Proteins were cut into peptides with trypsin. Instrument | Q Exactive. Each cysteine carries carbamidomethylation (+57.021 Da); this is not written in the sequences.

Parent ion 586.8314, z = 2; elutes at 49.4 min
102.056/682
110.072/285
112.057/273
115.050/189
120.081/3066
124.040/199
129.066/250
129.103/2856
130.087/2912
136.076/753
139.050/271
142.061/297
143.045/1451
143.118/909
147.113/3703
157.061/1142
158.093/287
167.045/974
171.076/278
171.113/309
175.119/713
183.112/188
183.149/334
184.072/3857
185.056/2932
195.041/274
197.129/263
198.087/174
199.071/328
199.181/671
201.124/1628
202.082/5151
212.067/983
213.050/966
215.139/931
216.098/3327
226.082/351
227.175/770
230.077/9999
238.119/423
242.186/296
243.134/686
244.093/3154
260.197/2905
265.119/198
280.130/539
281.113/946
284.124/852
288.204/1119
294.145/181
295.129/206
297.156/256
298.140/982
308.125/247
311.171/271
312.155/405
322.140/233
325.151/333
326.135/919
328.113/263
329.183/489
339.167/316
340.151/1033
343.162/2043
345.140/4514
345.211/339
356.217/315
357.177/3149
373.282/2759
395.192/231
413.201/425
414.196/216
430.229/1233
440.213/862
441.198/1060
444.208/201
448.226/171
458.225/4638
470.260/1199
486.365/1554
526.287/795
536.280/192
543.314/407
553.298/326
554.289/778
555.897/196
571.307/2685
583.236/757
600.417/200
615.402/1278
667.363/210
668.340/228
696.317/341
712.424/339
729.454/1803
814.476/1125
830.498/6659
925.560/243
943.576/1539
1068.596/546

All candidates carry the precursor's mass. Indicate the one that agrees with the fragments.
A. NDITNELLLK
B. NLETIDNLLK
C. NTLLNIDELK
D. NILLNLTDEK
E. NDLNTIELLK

Chosen: A (NDITNELLLK).

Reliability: near certain
Peaks accounted for: y1 147.11, y2 260.20, y3 373.28, y4 486.37, y5 615.40, y6 729.45, y7 830.50, y8 943.58, b2 230.08, b3 343.16, b4 444.21, y1-H2O 129.10, y1-NH3 130.09, y2-H2O 242.19, y6-NH3 712.42, b2-H2O 212.07, b2-NH3 213.05, b3-H2O 325.15, b3-NH3 326.14, a2 202.08, internal ITN-H2O 311.17, internal ITN 329.18, internal NEL-H2O 339.17, internal TNE 345.14, internal ELL 356.22, internal NEL 357.18, internal ITNE 458.23, internal NELL 470.26, immonium E 102.06